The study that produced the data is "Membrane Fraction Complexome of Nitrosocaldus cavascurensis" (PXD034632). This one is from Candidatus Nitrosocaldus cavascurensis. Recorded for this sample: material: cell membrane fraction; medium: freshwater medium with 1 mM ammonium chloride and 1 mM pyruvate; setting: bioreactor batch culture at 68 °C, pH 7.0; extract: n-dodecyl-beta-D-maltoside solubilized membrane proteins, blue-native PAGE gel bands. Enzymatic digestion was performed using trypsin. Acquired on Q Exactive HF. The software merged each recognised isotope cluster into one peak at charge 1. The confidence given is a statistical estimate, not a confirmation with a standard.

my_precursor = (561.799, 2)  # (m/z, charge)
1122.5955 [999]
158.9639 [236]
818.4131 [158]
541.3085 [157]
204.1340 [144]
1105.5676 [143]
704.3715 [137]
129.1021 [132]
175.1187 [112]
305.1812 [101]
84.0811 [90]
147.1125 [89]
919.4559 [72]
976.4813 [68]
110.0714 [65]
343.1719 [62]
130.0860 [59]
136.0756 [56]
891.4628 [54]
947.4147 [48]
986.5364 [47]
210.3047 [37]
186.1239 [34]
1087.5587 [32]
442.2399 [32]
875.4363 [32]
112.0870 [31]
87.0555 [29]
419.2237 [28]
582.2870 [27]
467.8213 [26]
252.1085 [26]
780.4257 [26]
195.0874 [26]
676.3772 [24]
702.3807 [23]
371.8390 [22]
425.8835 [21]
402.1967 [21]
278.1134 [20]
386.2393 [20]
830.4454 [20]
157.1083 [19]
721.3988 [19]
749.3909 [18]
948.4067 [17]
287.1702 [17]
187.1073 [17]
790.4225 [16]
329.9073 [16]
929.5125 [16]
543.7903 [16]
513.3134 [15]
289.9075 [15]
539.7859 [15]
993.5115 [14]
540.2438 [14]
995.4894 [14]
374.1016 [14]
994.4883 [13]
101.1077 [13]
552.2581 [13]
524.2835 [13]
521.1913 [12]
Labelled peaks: y1 = 147.11, y2 = 204.13, y3 = 305.18, y4 = 419.22, y5 = 582.29, y7 = 780.43, b3 = 343.17, b4 = 442.24, b5 = 541.31, b6 = 704.37, b7 = 818.41, b8 = 919.46, b9 = 976.48, y1-H2O = 129.10, y1-NH3 = 130.09, y2-H2O = 186.12, y2-NH3 = 187.11, y3-H2O = 287.17, y4-NH3 = 402.20, b5-NH3 = 524.28, a5 = 513.31, a6 = 676.38, a7 = 790.42, a8 = 891.46, parent = 1122.60, immonium K-NH3 = 84.08, immonium N = 87.06, immonium K = 101.11, immonium R-NH3 = 112.09, immonium Y = 136.08
ID: RADVVYNTGK (confident, 99%)
Elemental formula: C48H79N15O16 | Theoretical neutral mass: 1121.5829 Da | Matched intensity: 69% | Bonds covered: 7 of 9 | From protein: Dihydroxy-acid dehydratase (ilvD, A0A2K5ARQ3) | Location: 237-246 | Stretches of unproven order: R1-D3